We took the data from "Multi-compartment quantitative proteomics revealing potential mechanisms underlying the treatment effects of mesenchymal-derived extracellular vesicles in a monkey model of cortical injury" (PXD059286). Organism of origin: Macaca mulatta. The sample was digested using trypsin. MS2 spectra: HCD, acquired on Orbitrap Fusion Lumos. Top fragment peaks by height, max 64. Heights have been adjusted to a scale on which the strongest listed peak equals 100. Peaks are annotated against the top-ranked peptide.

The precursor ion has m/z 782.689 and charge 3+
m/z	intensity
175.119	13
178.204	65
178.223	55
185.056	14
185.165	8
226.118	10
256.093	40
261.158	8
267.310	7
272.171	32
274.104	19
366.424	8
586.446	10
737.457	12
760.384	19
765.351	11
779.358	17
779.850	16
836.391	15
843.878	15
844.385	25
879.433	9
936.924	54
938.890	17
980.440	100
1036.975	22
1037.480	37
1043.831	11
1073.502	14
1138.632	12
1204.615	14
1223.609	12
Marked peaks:
mz,ion
175.12,y1
765.35,y6
836.39,y7
779.36,y12 2+
843.88,y13 2+
936.92,y14 2+
980.44,y15 2+
1036.98,y16 2+
274.10,b3
185.06,b2-H2O
256.09,b3-H2O
844.39,y13 2+ isotope
1037.48,y16 2+ isotope
Plausible peptides:
- DSALSWEYC[Carbamidomethyl]RLEAC[Carbamidomethyl]ESLTR, 0.90
Calculated monoisotopic mass: 2345.0416 Da
Matched intensity: 53%
Backbone bonds with an ion: 8 of 18
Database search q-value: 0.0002
Protein: Hepatocyte growth factor activator serine protease (HGFAC, A0A5F7ZAV1)
Observed mass: 2345.045 Da
Order not shown by the fragments: D1-A3, Y8-E12, C14-T18